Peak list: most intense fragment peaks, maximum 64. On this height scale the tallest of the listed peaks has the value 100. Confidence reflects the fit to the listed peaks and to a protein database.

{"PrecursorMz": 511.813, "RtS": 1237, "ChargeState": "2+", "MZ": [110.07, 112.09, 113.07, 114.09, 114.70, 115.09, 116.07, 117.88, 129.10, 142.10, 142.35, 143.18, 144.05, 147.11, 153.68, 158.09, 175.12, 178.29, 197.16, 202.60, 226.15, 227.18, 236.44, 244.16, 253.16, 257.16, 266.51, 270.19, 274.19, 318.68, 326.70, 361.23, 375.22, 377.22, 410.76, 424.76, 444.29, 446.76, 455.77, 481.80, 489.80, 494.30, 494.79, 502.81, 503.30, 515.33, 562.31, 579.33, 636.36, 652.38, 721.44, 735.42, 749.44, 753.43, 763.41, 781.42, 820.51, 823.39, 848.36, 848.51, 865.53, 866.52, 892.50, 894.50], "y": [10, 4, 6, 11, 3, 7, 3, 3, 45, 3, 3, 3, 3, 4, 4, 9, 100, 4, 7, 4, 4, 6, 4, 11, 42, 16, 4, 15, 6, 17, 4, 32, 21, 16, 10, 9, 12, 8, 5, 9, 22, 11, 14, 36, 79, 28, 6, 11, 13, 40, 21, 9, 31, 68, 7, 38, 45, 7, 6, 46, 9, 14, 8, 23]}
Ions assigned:
* 110.07 = immonium H
* 112.09 = immonium R-NH3
* 158.09 = y1-NH3
* 175.12 = y1
* 253.16 = b2-NH3
* 257.16 = y2-NH3
* 270.19 = b2
* 274.19 = y2
* 318.68 = b6²⁺
* 326.70 = y6²⁺
* 375.22 = b7²⁺
* 377.22 = y7²⁺
* 424.76 = b8²⁺
* 444.29 = y4
* 446.76 = y8-NH3²⁺
* 502.81 = parent-H2O²⁺
* 503.30 = parent-NH3²⁺
* 515.33 = y5
* 562.31 = b5-NH3
* 579.33 = b5
* 636.36 = b6
* 652.38 = y6
* 721.44 = a7
* 735.42 = y7-H2O
* 749.44 = b7
* 753.43 = y7
* 820.51 = a8
* 848.51 = b8
* 892.50 = y8-NH3
Peptide candidates: {"LRTHAGIVR": "99%"}
PTMs: none | Formula: C44H79N17O11 | Calculated mass: 1021.6145 Da | Bonds covered: 7 of 8 | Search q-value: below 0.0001 | Source protein: Magnesium transport protein CorA (corA, A5FE26) | Species: Flavobacterium johnsoniae | Observed mass: 1021.611 Da | Order not fixed by the main ion series: L1-R2

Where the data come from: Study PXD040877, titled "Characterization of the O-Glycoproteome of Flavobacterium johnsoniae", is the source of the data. Organism of origin: Flavobacterium johnsoniae UW101. Recorded for this sample: strain: UW101; extract: SDS-PAGE gel bands, trypsin digest. Proteolysis: trypsin. The instrument was Orbitrap Fusion Lumos.